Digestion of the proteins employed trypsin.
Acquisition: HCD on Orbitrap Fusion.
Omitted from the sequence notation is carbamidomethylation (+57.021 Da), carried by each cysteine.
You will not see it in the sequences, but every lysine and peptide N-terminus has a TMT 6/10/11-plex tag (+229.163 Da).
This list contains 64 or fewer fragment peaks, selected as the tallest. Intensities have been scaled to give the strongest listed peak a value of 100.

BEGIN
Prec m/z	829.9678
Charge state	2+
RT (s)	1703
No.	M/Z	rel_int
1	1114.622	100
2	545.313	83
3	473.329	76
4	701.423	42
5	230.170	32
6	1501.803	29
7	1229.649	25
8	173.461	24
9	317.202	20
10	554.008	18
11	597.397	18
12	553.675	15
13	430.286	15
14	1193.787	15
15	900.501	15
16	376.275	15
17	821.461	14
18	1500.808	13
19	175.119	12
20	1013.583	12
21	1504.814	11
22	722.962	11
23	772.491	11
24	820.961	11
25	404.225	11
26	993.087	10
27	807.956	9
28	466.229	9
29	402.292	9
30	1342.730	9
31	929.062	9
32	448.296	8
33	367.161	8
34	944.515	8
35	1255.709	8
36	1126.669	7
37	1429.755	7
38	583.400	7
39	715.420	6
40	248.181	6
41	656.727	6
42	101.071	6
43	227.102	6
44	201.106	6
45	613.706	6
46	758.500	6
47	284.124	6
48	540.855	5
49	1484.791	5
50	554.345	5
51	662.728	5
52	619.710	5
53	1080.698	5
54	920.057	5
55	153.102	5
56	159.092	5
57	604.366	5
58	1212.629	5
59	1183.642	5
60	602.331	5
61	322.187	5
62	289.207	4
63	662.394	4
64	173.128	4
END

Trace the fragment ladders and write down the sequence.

Precursor at m/z 829.9678 and 2+, hence neutral mass 1657.921 Da.

The y ladder begins at 19.018 (water plus a proton) and is read from the C-terminus:
y1 175.119: +156.101 = R
y3 404.225: +229.106 = a gap (could be Q + T, in either order)
y 944.515: +540.290 = a stretch that the mass alone does not identify
y 1114.622: +170.107 = a gap (could be A + V, or G + L/I, in either order)
y 1229.649: +115.027 = maybe D
y 1342.730: +113.081 = L/I
Mass difference, last y ion to MH+: 316.20 = S with the terminal +229.16

For the b series, read from the N-terminus and start from a proton (1.007):
b1 317.202: +316.195 = S with the terminal +229.16
b2 430.286: +113.084 = L/I
b3 545.313: +115.027 = maybe D
b4 602.331: +57.018 = G
b5 715.420: +113.089 = L/I
b7 900.501: +185.081 = a gap (could be A + N, or G + Q, in either order)
b8 1013.583: +113.082 = L/I
b9 1126.669: +113.086 = L/I
b10 1255.709: +129.040 = E
From the final b ion to the whole peptide (MH+ minus water): 385.21 = a stretch that the mass alone does not identify

Reading, N- to C-terminus: SL[gap 115.027]GL[gap 185.081]LLE[gap 229.106]R (unresolved stretches are given as masses). Any L could be I.

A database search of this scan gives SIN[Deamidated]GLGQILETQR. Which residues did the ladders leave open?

115.027 Da is N[Deamidated], whose residues add up to 115.027.
185.081 Da is GQ, whose residues add up to 185.080.
229.106 Da is TQ, whose residues add up to 229.106.
Total: 1657.920 Da calculated, 1657.921 Da from the precursor.

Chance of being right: 0.99
Fragment ions: {"Q immonium": 101.071, "y1": 175.119, "cleaved tag": 230.170, "a1": 289.207, "b1": 317.202, "a2": 402.292, "y3": 404.225, "b2": 430.286, "b3": 545.313, "b4": 602.331, "b5": 715.420, "precursor-18^2": 820.961, "precursor-17^2": 821.461, "b7": 900.501, "y8": 944.515, "b8": 1013.583, "y10": 1114.622, "b9": 1126.669, "y11-17": 1212.629, "y11": 1229.649, "b10": 1255.709, "y12": 1342.730}